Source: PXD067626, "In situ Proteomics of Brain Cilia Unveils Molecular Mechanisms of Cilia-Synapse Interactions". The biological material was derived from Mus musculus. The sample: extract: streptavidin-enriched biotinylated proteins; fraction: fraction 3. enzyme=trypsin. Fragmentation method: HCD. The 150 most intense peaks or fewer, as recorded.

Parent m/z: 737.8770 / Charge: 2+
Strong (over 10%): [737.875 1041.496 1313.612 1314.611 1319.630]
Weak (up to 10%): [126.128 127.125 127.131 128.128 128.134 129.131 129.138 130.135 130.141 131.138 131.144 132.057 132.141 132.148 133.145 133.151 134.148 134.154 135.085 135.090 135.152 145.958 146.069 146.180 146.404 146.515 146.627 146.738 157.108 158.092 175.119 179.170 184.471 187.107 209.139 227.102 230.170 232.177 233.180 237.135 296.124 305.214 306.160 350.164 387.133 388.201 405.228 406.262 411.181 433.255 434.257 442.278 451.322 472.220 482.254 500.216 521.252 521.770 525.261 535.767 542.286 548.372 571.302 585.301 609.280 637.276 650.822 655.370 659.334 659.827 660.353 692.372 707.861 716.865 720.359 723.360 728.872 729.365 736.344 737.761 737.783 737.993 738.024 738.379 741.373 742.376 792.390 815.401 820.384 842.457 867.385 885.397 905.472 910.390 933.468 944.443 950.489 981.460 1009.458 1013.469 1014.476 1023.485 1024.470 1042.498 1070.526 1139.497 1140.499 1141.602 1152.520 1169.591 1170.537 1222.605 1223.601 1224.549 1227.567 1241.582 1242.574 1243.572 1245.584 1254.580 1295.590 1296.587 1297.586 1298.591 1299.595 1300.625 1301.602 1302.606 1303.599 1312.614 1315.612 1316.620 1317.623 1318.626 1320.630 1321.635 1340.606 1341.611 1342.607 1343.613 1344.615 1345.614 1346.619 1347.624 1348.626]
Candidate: (tmtpro)-EPEC(cam)IHVMR - 0.99
Modified residues: a TMTpro tag on the N-terminus and carbamidomethylation on C4
Chemical formula: C56[13C]7H104N16[15N]2O18S2
Theoretical neutral mass: 1473.7393 Da
Mass error: +0.1 ppm
Bond coverage: 8 of 8
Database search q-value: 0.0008
Protein: Heat shock 70 kDa protein 12A (Hspa12a, Q8K0U4)
Location: 77-85
Protein's organism: Mus musculus
Residues the ladder does not order: none
Peak identities: 175.119 y(1) +R, 306.160 y(2) +M, 405.228 y(3) +V, 542.286 y(4) +H, 655.370 y(5) +I, 815.401 y(6) +C(cam), 944.443 y(7) +E, 1041.496 y(8) +P, 521.252 y(8)++, 434.257 b(1) +(tmtpro)-E, 660.353 b(3) +PE, 820.384 b(4) +C(cam), 933.468 b(5) +I, 1070.526 b(6) +H, 535.767 b(6)++, 1169.591 b(7) +V, 585.301 b(7)++, 1300.625 b(8) +M, 650.822 b(8)++, 157.108 y(1)-H2O, 158.092 y(1)-NH3, 388.201 y(3)-NH3, 525.261 y(4)-NH3, 1023.485 y(8)-H2O, 1024.470 y(8)-NH3, 406.262 a(1), 792.390 a(4), 905.472 a(5), 1141.602 a(7), 728.872 p-H2O++, 729.365 p-NH3++, 737.875 p++, 387.133 PEC(cam) internal, 411.181 C(cam)IH internal, 500.216 PEC(cam)I internal, 637.276 PEC(cam)IH internal, 736.344 PEC(cam)IHV internal, 305.214 cleaved tag, 126.128 tag reporter, 127.125 tag reporter, 127.131 tag reporter, 128.128 tag reporter, 128.134 tag reporter, 129.131 tag reporter, 129.138 tag reporter, 130.135 tag reporter, 130.141 tag reporter, 131.138 tag reporter, 131.144 tag reporter, 132.141 tag reporter, 132.148 tag reporter, 133.145 tag reporter, 133.151 tag reporter, 134.148 tag reporter, 134.154 tag reporter, 135.152 tag reporter, 738.379 p++ 13C, 1042.498 y(8) 13C